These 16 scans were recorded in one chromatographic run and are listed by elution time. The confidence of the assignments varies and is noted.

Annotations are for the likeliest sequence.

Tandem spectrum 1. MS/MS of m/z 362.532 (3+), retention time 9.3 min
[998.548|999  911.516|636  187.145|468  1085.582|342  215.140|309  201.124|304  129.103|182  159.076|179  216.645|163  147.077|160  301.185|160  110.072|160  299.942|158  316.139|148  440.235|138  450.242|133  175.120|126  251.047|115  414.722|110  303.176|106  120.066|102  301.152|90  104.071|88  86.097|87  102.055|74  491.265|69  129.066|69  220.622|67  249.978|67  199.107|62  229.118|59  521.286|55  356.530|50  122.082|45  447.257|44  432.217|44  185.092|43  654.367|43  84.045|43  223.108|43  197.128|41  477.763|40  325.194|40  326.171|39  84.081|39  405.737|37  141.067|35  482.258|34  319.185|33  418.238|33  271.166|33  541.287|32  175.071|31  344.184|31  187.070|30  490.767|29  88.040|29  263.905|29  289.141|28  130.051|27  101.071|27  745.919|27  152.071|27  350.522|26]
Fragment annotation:
998.548	y(8)
911.516	y(7)
187.145	LT-CO internal
1085.582	prec
215.140	LT internal
147.077	a(2)
110.072	imm H
440.235	y(3)
175.120	y(1)
303.176	y(2)
86.097	imm L/I
491.265	y(8)-NH3²⁺
220.622	y(3)²⁺
356.530	prec-H2O³⁺
447.257	y(7)-H2O²⁺
432.217	b(4)
654.367	y(5)
84.045	imm Q-NH3
197.128	LT-H2O internal
405.737	y(6)²⁺
541.287	y(4)
175.071	b(2)
490.767	y(8)-H2O²⁺
101.071	imm Q
ID: SSTRLTHQR (prob. 99%)

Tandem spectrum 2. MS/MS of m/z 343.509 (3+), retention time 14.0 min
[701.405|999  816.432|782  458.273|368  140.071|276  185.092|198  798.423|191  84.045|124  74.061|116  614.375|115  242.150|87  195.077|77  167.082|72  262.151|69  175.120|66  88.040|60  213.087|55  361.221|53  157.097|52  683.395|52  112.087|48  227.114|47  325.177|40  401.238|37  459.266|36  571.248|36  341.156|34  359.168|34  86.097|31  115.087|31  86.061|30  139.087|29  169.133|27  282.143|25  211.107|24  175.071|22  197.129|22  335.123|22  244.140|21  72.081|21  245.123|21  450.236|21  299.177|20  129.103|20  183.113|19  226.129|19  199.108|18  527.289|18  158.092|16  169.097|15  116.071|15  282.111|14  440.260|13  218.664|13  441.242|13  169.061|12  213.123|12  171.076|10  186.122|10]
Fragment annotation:
701.405	y(6)
816.432	y(7)
458.273	y(4)
185.092	a(2)
798.423	y(7)-H2O
84.045	a(1)
74.061	imm T
195.077	b(2)-H2O
175.120	y(1)
88.040	imm D
213.087	b(2)
683.395	y(6)-H2O
112.087	imm R-NH3
571.248	b(5)
341.156	DRS-H2O internal
359.168	DRS internal
169.133	PV-CO internal
175.071	SS internal
197.129	PV internal
244.140	RS internal
72.081	imm V
450.236	y(8)-H2O²⁺
226.129	RS-H2O internal
527.289	y(5)-H2O
158.092	y(1)-NH3
440.260	y(4)-H2O
441.242	y(4)-NH3
186.122	y(3)²⁺
ID: [Gln->pyro-Glu]-QTDRSSPVR (prob. 35%); or [Gln->pyro-Glu]-QTDSRSPVR (prob. 25%)

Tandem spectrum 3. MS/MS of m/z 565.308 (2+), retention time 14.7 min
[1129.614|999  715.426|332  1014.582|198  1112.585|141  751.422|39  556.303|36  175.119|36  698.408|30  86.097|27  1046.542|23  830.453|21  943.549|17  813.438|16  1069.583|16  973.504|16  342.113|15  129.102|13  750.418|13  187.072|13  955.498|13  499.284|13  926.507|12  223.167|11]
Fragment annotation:
1129.614	prec
1014.582	y(9)
556.303	prec-H2O²⁺
175.119	y(1)
698.408	y(6)-NH3
86.097	imm L/I
943.549	y(8)
813.438	y(7)-NH3
187.072	b(2)
955.498	b(9)
499.284	y(9)-NH3²⁺
ID: DAIDGKQARR (prob. 99%)

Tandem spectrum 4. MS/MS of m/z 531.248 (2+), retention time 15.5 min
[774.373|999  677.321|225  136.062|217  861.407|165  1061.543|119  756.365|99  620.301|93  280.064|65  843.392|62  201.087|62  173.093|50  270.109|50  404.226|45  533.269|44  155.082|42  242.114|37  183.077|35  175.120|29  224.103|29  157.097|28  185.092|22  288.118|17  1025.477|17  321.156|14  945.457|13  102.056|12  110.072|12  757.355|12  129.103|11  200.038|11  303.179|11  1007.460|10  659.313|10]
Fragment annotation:
774.373	y(7)
677.321	y(6)
861.407	y(8)
756.365	y(7)-H2O
620.301	y(5)
843.392	y(8)-H2O
201.087	b(2)
173.093	a(2)
270.109	b(3)-H2O
404.226	y(3)
533.269	y(4)
155.082	PG internal
242.114	SPG internal
183.077	b(2)-H2O
175.120	y(1)
224.103	SPG-H2O internal
157.097	SP-CO internal
185.092	SP internal
288.118	b(3)
102.056	a(1)
757.355	y(7)-NH3
303.179	y(2)
659.313	y(6)-H2O
ID: EASPGSETQR (prob. 99%)

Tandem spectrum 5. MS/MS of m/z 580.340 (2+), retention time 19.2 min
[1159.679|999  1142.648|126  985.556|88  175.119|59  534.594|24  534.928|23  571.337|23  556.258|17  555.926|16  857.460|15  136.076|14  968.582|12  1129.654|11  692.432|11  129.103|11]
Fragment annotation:
985.556	b(8)
175.119	y(1)
571.337	prec-H2O²⁺
857.460	b(7)
136.076	imm Y
968.582	y(7)-NH3
692.432	y(5)-NH3
ID: SSYIRIHKR (prob. 90%)

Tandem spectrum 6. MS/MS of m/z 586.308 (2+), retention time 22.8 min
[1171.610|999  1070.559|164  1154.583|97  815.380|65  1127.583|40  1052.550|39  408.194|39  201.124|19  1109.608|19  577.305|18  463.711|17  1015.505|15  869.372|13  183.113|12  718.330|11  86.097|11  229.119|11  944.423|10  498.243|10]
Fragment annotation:
1171.610	prec
1052.550	b(9)
577.305	prec-H2O²⁺
1015.505	y(9)
ID: RSYVTTSTRT (prob. 60%)
Probable second peptide in the scan: EVEPGYGHER (2+, m/z 586.77): b(2) 229.119, y(4) 498.243, y(6) 718.330, y(7) 815.380, y(8) 944.423

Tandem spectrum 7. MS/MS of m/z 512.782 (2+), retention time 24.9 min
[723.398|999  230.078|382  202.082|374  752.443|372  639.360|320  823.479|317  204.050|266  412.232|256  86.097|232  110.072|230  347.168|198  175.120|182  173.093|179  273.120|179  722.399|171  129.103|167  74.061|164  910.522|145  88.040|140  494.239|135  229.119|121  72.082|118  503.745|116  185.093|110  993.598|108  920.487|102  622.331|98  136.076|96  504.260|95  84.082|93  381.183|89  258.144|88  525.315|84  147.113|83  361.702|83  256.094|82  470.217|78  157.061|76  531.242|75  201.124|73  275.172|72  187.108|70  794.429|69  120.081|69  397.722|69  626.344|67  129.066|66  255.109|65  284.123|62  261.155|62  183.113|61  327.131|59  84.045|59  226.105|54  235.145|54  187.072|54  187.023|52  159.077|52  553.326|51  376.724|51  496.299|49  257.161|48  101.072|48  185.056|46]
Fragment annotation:
202.082	b(2)
752.443	y(6)
639.360	y(5)
823.479	y(7)
412.232	y(3)
86.097	imm L/I
110.072	imm H
273.120	b(3)
129.103	y(1)-H2O
622.331	y(5)-NH3
84.082	imm K-NH3
258.144	y(2)-NH3
525.315	y(4)
147.113	y(1)
256.094	b(3)-NH3
275.172	y(2)
255.109	b(3)-H2O
84.045	imm Q-NH3
376.724	y(6)²⁺
257.161	y(2)-H2O
101.072	imm Q
185.056	b(2)-NH3
ID: NSALNIHQK (prob. 99%)

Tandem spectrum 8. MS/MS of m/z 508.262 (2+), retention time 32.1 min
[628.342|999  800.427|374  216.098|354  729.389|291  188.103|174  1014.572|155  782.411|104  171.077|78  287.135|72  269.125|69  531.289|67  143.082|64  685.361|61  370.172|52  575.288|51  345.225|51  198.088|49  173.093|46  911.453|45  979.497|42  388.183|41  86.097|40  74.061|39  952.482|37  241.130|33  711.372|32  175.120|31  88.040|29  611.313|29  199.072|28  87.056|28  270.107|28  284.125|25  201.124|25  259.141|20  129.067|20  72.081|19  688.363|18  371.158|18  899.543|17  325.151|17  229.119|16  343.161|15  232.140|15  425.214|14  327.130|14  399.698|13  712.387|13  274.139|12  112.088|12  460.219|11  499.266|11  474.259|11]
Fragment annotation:
628.342	y(6)
800.427	y(8)
216.098	b(2)
729.389	y(7)
188.103	a(2)
782.411	y(8)-H2O
287.135	b(3)
269.125	b(3)-H2O
531.289	y(5)
370.172	b(4)-H2O
345.225	y(3)
198.088	b(2)-H2O
173.093	TA internal
388.183	b(4)
86.097	imm L/I
74.061	imm T
711.372	y(7)-H2O
175.120	y(1)
611.313	y(6)-NH3
199.072	b(2)-NH3
87.056	a(1)
270.107	b(3)-NH3
284.125	PGE internal
259.141	a(3)
371.158	b(4)-NH3
232.140	y(2)
274.139	TAT internal
112.088	imm R-NH3
ID: NTATPGELGR (prob. 99%)

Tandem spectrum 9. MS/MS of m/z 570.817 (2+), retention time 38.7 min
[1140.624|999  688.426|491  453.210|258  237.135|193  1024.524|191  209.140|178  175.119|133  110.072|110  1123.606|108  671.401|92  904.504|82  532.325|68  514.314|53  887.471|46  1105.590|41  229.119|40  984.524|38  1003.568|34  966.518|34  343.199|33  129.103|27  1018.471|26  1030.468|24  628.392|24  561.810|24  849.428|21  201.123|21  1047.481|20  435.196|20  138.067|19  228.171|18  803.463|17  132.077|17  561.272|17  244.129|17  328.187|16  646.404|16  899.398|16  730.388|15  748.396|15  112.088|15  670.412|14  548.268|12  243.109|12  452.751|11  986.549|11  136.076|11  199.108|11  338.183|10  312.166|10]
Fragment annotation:
1140.624	prec
688.426	y(5)
453.210	b(4)
237.135	b(2)
209.140	a(2)
175.119	y(1)
110.072	imm H
671.401	y(5)-NH3
904.504	y(7)
514.314	PFIR internal
887.471	y(7)-NH3
1003.568	y(8)
966.518	b(8)
561.810	prec-H2O²⁺
201.123	VT internal
435.196	b(4)-H2O
112.088	imm R-NH3
452.751	y(7)²⁺
986.549	y(8)-NH3
338.183	b(3)
ID: HVTDPFIRR (prob. 99%)

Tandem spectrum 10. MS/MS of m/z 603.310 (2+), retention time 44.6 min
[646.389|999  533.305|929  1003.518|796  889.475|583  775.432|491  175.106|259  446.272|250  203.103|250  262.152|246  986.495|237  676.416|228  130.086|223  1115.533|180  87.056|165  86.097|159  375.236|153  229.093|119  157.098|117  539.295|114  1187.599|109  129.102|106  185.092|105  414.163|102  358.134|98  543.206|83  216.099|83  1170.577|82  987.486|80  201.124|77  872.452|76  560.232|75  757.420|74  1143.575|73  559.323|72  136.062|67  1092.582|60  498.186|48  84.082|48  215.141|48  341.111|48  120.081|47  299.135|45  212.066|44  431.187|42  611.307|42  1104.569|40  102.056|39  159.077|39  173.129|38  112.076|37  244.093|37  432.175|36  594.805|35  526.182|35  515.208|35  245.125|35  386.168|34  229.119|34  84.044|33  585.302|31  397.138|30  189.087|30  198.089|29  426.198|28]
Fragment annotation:
646.389	y(6)
533.305	y(5)
1003.518	y(9)
889.475	y(8)
775.432	y(7)
175.106	a(2)
446.272	y(4)
203.103	b(2)
262.152	y(2)
986.495	y(9)-NH3
87.056	imm N
86.097	imm L/I
375.236	y(3)
229.093	NN internal
185.092	b(2)-H2O
414.163	b(4)-NH3
358.134	NNE internal
543.206	b(5)-NH3
216.099	TN internal
201.124	LS internal
872.452	y(8)-NH3
560.232	b(5)
757.420	y(7)-H2O
299.135	b(3)-H2O
431.187	b(4)
1104.569	y(10)
102.056	imm E
159.077	SA internal
173.129	LS-CO internal
244.093	NE internal
245.125	y(2)-NH3
84.044	imm E-H2O
198.089	TN-H2O internal
ID: TTNNELSAISR (prob. 99%)

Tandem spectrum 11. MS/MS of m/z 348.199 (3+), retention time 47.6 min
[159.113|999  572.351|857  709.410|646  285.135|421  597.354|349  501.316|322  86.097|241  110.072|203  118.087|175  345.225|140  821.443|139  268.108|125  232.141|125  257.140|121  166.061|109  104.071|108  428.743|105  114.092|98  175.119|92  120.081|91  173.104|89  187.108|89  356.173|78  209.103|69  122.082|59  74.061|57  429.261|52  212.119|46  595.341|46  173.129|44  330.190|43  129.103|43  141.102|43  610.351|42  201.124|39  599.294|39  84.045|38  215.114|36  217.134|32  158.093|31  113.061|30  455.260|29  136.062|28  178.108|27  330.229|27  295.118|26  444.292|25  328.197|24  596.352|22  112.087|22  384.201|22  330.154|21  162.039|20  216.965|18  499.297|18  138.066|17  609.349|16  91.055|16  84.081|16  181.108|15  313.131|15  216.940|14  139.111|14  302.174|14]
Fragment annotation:
159.113	a(2)
572.351	y(6)
709.410	y(7)
285.135	FH internal
501.316	y(5)
86.097	imm L/I
110.072	imm H
345.225	y(3)
232.141	y(2)
257.140	FH-CO internal
428.743	y(8)²⁺
175.119	y(1)
120.081	imm F
187.108	b(2)
356.173	FHA internal
209.103	HA internal
599.294	b(6)
215.114	y(2)-NH3
158.093	y(1)-NH3
444.292	y(4)
328.197	y(3)-NH3
112.087	imm R-NH3
384.201	VFH internal
181.108	HA-CO internal
ID: SVFHAGVIGR (prob. 99%)

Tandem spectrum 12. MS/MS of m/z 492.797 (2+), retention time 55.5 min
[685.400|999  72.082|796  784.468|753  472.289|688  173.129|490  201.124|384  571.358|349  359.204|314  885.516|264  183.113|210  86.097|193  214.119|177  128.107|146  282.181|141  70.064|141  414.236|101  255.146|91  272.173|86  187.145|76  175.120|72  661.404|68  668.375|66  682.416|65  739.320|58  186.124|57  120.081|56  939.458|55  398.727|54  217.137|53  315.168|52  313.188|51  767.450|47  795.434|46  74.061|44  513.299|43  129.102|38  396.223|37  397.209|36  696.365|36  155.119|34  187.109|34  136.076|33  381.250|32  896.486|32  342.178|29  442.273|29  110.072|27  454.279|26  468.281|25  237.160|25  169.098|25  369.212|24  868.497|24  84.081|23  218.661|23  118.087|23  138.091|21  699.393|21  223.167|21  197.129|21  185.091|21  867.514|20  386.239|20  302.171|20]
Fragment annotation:
685.400	y(6)
72.082	imm V
784.468	y(7)
472.289	y(4)
173.129	a(2)
201.124	b(2)
571.358	y(5)
359.204	y(3)
885.516	y(8)
183.113	b(2)-H2O
86.097	imm L/I
214.119	VN internal
282.181	b(3)-H2O
70.064	imm P
414.236	b(4)
255.146	y(2)-NH3
272.173	y(2)
175.120	y(1)
668.375	y(6)-NH3
186.124	VN-CO internal
315.168	TVN internal
313.188	VNV internal
767.450	y(7)-NH3
74.061	imm T
513.299	b(5)
396.223	b(4)-H2O
397.209	b(4)-NH3
342.178	y(3)-NH3
454.279	y(4)-H2O
868.497	y(8)-NH3
185.091	SP internal
867.514	y(8)-H2O
386.239	a(4)
ID: VTVNVLSPR (prob. 99%)

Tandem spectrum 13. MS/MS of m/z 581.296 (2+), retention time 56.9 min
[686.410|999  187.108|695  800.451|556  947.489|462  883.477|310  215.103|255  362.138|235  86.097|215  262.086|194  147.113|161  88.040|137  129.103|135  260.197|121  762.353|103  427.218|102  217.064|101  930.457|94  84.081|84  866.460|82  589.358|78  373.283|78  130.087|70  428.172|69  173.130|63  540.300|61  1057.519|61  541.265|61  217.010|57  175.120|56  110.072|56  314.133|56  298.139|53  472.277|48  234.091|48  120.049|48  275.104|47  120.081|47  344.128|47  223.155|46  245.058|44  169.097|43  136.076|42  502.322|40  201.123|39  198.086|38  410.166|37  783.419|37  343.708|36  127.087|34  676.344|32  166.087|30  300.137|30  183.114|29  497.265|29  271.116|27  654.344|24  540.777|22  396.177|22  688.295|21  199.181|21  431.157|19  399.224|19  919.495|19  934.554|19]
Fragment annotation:
686.410	y(6)
187.108	a(2)
800.451	y(7)
947.489	y(8)
215.103	b(2)
362.138	b(3)
86.097	imm L/I
262.086	M[Oxidation]N internal
147.113	y(1)
88.040	a(1)
129.103	y(1)-H2O
260.197	y(2)
427.218	PSEI internal
930.457	y(8)-NH3
84.081	imm K-NH3
589.358	y(5)
373.283	y(3)
130.087	y(1)-NH3
540.300	PSEIL internal
314.133	PSE internal
298.139	b(3)-CH4SO
234.091	M[Oxidation]N-CO internal
344.128	b(3)-H2O
502.322	y(4)
783.419	y(7)-NH3
343.708	y(6)²⁺
ID: DVM[Oxidation]NPSEILK (prob. 99%)

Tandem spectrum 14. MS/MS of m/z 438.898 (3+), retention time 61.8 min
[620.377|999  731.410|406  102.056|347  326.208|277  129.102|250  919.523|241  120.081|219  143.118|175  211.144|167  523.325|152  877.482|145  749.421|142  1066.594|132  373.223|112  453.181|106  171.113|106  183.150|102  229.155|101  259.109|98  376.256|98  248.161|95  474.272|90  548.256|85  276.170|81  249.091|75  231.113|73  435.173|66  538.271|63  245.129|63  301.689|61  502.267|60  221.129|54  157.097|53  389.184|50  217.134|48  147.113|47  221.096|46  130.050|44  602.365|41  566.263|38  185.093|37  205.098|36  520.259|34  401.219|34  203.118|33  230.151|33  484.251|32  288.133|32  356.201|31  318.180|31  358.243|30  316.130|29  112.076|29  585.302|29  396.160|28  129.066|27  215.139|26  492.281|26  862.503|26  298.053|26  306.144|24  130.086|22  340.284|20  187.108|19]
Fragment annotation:
620.377	y(5)
731.410	y(6)-H2O
102.056	imm E
129.102	y(1)-H2O
919.523	y(8)
120.081	imm F
143.118	GI-CO internal
523.325	y(4)
749.421	y(6)
1066.594	y(9)
373.223	PFK internal
453.181	b(4)
171.113	GI internal
376.256	y(3)
248.161	y(2)
474.272	PFKT internal
548.256	b(5)-H2O
276.170	FK internal
249.091	b(2)
435.173	b(4)-H2O
538.271	a(5)
245.129	PF internal
301.689	y(5)-H2O²⁺
502.267	b(5)-CH4SO
389.184	b(4)-CH4SO
217.134	PF-CO internal
147.113	y(1)
221.096	a(2)
602.365	y(5)-H2O
566.263	b(5)
185.093	b(2)-CH4SO
205.098	FG internal
230.151	y(2)-H2O
288.133	TFG-H2O internal
356.201	y(9)³⁺
318.180	FGI internal
358.243	y(3)-H2O
396.160	b(3)
862.503	y(7)
306.144	TFG internal
130.086	y(1)-NH3
ID: M[Oxidation]TFGIEPFKTK (prob. 99%)

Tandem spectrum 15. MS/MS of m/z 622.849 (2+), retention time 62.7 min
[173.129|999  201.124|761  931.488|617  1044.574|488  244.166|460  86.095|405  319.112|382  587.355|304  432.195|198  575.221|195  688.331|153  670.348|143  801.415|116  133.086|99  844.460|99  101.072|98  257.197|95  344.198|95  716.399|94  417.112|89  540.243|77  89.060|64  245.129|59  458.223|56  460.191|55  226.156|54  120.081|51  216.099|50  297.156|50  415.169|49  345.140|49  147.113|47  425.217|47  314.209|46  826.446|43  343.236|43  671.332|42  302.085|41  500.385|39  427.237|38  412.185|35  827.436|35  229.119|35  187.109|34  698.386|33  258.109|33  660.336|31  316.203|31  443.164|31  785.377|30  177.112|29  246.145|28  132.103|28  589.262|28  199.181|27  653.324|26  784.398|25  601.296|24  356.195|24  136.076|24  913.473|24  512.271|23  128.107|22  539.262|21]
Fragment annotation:
173.129	a(2)
201.124	b(2)
931.488	y(8)
1044.574	y(9)
244.166	y(2)
86.095	imm L/I
587.355	y(5)
844.460	y(7)
101.072	imm Q
344.198	PFV internal
716.399	y(6)
245.129	PF internal
458.223	ISQE internal
226.156	y(2)-H2O
120.081	imm F
216.099	SQ internal
345.140	SQE internal
147.113	y(1)
314.209	b(3)
826.446	y(7)-H2O
343.236	y(3)
827.436	y(7)-NH3
698.386	y(6)-H2O
258.109	QE internal
913.473	y(8)-H2O
512.271	b(5)-NH3
ID: TVISQEPFVPK (prob. 99%)

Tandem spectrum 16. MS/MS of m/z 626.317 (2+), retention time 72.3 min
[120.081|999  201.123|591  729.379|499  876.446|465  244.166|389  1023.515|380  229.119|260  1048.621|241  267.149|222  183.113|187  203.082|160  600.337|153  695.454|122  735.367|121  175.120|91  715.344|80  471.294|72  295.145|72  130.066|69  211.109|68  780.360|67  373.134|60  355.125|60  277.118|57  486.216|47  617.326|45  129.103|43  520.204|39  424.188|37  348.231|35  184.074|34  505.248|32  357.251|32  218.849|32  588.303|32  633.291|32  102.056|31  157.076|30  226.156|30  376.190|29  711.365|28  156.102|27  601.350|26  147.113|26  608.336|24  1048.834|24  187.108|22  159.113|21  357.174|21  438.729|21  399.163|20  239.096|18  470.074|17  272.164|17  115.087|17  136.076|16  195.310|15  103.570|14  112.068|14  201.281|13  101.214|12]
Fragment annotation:
120.081	imm F
201.123	a(2)
729.379	y(6)
876.446	y(7)
244.166	y(2)
1023.515	y(8)
229.119	b(2)
267.149	FF-CO internal
600.337	y(5)
471.294	y(4)
295.145	FF internal
211.109	b(2)-H2O
373.134	EEN internal
355.125	EEN-H2O internal
277.118	FE internal
129.103	y(1)-H2O
520.204	FEEN internal
424.188	FFE internal
505.248	b(4)-H2O
357.251	y(3)
102.056	a(1)
226.156	y(2)-H2O
376.190	b(3)
711.365	y(6)-H2O
147.113	y(1)
438.729	y(7)²⁺
ID: EVFFEENLPK (prob. 99%)

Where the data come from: Sample from Homo sapiens. Conditions of this sample: extract: MHC class I immunoprecipitated peptides. No digest: the peptides were measured without adding a protease. Acquisition was done on orbitrap.